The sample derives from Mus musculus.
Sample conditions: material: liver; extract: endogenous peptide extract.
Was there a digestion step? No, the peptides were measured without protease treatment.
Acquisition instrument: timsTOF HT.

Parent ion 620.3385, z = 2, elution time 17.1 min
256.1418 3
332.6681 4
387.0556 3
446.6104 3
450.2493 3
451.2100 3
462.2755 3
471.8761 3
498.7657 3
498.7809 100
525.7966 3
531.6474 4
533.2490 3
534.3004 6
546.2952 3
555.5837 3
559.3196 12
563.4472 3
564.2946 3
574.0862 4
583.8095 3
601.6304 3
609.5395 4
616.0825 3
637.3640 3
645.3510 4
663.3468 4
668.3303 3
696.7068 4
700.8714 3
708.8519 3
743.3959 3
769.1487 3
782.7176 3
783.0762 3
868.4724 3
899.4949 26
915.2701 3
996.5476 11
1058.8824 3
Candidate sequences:
  TAAPPSGVPSSIR: highly likely
Mods: none | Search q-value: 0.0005 | Species: Mus musculus | Observed mass: 1238.662 Da | Residues the ladder does not order: T1-A2, P5-V8, S10-R13
Fragment assignments: 450.2493 is y9^2, 462.2755 is y4, 498.7809 is y10^2, 534.3004 is y11^2, 559.3196 is y5, 663.3468 is b8-H2O, 899.4949 is y9, 996.5476 is y10